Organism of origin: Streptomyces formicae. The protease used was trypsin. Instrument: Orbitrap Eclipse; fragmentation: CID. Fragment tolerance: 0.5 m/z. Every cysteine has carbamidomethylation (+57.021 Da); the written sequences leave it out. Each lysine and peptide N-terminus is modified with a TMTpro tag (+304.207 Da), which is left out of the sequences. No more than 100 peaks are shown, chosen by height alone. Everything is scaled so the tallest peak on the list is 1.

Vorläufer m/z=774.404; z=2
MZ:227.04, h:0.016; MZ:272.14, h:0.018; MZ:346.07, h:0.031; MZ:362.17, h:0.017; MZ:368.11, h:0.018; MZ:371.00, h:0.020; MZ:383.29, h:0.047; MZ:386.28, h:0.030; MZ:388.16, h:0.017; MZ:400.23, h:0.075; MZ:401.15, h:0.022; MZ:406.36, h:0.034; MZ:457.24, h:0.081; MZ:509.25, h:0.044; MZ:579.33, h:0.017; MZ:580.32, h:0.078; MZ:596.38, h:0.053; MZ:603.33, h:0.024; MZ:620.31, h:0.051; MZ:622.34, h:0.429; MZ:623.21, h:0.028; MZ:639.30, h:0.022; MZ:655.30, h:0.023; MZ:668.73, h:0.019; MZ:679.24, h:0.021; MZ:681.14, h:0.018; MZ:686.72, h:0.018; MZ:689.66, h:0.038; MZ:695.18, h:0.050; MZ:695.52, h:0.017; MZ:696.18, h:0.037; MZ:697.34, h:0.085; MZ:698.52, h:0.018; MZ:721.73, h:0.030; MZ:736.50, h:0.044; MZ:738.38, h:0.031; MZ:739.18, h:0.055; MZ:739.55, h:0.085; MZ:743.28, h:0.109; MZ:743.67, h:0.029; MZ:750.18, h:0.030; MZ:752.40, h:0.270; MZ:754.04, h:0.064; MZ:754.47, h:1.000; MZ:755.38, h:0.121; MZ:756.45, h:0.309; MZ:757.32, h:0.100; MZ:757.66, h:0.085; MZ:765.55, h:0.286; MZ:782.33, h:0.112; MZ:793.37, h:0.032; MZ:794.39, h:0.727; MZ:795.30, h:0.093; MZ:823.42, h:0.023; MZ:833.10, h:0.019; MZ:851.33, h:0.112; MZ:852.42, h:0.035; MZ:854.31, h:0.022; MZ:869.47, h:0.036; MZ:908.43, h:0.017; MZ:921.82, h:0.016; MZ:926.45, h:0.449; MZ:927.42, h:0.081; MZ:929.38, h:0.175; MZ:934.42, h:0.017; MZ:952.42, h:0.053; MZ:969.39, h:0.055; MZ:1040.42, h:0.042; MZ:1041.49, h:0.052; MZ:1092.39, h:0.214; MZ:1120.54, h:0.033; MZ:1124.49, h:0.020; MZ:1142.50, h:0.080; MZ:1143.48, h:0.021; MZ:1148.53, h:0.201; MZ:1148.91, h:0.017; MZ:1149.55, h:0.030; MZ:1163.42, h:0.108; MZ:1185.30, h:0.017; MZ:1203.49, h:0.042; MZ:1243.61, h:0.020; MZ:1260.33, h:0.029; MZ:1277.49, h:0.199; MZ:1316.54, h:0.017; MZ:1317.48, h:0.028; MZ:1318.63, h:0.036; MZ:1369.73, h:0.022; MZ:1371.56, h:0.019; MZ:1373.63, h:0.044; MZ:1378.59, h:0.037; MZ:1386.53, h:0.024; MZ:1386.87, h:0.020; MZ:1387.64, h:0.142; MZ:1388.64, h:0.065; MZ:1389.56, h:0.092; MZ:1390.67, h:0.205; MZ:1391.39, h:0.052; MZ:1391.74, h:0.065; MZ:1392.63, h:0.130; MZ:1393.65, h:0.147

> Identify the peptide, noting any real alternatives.
TTDGDGTPVPQR
Confidence: 0.99

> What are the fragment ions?
383.29 (y3-NH3); 400.23 (y3); 401.15 (y3 13C); 406.36 (b1); 596.38 (y5); 622.34 (b3); 623.21 (b3 13C); 697.34 (y6); 698.52 (y6 13C); 736.50 (y7-H2O); 754.47 (y7); 755.38 (y7 13C); 765.55 (prec-H2O^2); 794.39 (b5); 795.30 (b5 13C); 823.42 (a6); 851.33 (b6); 869.47 (y8); 908.43 (y9-H2O); 926.45 (y9); 927.42 (y9 13C); 934.42 (b7-H2O); 952.42 (b7); 1041.49 (y10); 1120.54 (a9); 1124.49 (y11-H2O); 1142.50 (y11); 1143.48 (y11 13C); 1148.53 (b9); 1373.63 (b11)